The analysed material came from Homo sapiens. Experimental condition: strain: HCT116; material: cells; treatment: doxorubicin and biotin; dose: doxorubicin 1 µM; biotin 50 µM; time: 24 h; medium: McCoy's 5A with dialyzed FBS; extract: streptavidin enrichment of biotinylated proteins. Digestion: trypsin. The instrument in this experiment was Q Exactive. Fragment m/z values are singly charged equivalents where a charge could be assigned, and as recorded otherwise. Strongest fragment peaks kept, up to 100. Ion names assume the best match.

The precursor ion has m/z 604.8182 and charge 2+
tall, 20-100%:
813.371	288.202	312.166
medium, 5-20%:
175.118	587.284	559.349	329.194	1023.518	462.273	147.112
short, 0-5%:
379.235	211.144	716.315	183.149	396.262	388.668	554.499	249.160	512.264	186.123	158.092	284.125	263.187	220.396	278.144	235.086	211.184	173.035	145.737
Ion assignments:
175.118  y1+
716.315  y6+
813.371  y7+
1023.518  y9+
512.264  y9++
186.123  b2+
396.262  b4+
158.092  y1-NH3+
379.235  b4-NH3+
183.149  int(PL-CO)
211.144  int(PL)
284.125  int(PGE)
462.273  int(PLPPG)
Best candidate: GKPLPPGEEER
Confidence: 90%
Mods: none; Molecular formula: C52H85N15O18; Explained intensity: 59%; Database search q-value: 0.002; Protein's organism: Homo sapiens; Order not shown by the fragments: G1-K2, P3-L4, P6-E10